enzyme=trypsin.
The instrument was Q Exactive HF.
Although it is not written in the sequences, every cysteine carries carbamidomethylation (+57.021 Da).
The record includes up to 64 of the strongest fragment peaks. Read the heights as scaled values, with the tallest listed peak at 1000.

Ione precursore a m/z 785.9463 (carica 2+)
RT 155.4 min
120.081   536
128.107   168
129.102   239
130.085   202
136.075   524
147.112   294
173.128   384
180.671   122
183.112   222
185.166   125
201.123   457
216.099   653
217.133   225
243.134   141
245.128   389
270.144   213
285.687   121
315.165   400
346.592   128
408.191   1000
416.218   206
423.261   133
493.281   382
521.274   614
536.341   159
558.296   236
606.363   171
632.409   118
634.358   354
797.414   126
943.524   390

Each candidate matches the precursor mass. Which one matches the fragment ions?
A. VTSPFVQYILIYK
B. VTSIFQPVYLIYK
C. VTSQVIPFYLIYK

VTSQVIPFYLIYK, candidate C. Matching b and y ions: 4 for A, 4 for B and 6 for C.

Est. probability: 99%
Fragment annotation:
* 408.191 = PFY internal
* 521.274 = IPFY internal
* 120.081 = immonium F
* 136.075 = immonium Y
* 201.123 = b2
* 315.165 = SQV internal
* 943.524 = y7
* 173.128 = a2
* 634.358 = PFYLI internal
* 147.112 = y1
* 129.102 = y1-H2O
* 183.112 = b2-H2O
* 270.144 = b3-H2O
* 416.218 = b4
* 130.085 = y1-NH3
* 536.341 = y4
* 423.261 = y3